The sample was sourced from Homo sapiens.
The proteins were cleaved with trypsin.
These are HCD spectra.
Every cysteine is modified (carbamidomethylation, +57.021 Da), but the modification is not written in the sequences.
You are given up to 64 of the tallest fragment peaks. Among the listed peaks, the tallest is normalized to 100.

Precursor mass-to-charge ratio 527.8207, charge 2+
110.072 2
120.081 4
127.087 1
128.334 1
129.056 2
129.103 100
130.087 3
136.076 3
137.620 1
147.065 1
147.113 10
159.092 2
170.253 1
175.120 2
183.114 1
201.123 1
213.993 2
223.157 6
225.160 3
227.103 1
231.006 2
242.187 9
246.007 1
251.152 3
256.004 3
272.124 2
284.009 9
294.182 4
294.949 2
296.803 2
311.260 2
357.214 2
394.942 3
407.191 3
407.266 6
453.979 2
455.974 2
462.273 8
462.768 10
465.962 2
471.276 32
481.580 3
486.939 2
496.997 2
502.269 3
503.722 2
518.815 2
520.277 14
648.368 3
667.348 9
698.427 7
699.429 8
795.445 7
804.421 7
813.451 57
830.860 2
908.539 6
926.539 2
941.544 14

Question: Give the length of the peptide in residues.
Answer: Length: 8 residues.

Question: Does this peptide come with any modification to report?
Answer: None.

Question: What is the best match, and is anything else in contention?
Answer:
#1 IKDYKLFK | near certain, 99%

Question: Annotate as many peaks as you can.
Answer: 120.081 immonium F, 129.103 y1-H2O, 130.087 y1-NH3, 136.076 immonium Y, 147.113 y1, 225.160 b2-NH3, 242.187 b2, 294.182 y2, 357.214 b3, 407.191 int KDY, 407.266 y3, 462.273 y7-H2O²⁺, 462.768 y7-NH3²⁺, 471.276 y7²⁺, 502.269 b4-H2O, 518.815 precursor-H2O²⁺, 520.277 b4, 648.368 b5, 698.427 y5, 795.445 y6-H2O, 813.451 y6, 941.544 y7

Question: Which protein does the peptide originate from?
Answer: Cyclin-dependent kinase-like 2 (CDKL2, Q92772), residues 348 to 355.

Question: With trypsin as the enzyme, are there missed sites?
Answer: 2, C-terminal to K2 and K5.

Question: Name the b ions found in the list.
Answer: b2, b3, b4 and b5.

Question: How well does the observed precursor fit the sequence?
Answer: The error is +4.3 ppm relative to the theoretical m/z of 527.8184.